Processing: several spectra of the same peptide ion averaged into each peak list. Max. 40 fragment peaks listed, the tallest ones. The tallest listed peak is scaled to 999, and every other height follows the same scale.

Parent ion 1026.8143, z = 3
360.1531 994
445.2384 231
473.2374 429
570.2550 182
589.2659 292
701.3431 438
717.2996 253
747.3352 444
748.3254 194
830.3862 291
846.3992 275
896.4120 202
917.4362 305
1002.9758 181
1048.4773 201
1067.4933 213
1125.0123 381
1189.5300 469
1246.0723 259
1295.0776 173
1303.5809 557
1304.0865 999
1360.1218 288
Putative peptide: MDIIDLEDETIDAEILNSMAVSNDHFK - high
PTMs: none
Chemical formula: C131H208N32O49S2
Explained intensity: 89%
Order not fixed by the main ion series: M1-I3, T10-S18, S22-K27
Peaks accounted for: 360.1531 (b3); 445.2384 (a4); 473.2374 (b4); 570.2550 (b5-H2O); 701.3431 (b6); 747.3352 (y6); 830.3862 (b7); 846.3992 (y7); 917.4362 (y8); 1002.9758 (y18^2); 1048.4773 (y9); 1067.4933 (y19^2); 1125.0123 (y20^2); 1189.5300 (y21^2); 1246.0723 (y22^2); 1295.0776 (y23-NH3^2); 1303.5809 (y23^2); 1304.0865 (y23^2 M+1); 1360.1218 (y24^2)

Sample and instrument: The sample material stems from Zea mays. Peptide fragmentation: CID.